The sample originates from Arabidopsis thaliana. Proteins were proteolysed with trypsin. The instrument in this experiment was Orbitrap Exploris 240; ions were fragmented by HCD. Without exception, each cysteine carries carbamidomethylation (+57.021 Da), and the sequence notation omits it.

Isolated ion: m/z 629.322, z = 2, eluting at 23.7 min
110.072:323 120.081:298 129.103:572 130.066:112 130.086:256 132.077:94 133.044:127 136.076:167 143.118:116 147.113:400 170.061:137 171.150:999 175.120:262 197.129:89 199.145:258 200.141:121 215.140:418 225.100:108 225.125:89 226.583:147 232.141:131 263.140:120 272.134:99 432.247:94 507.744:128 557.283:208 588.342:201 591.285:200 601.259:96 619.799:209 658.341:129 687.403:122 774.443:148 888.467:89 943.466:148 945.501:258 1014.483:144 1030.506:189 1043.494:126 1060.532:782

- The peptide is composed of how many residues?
  It has 13 residues.

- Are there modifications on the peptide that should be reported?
  None.

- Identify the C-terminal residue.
  K (lysine).

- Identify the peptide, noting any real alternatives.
  AGVSGDLPESTPK
Probability: 99%

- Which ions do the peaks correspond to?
  129.103: y(1)-H2O+ | 147.113: y(1)+ | 130.086: y(1)-NH3+ | 1030.506: y(10)+ | 1014.483: b(11)+ | 658.341: y(6)+ | 200.141: a(3)+ | 432.247: y(4)+

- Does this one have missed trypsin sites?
  The peptide contains none.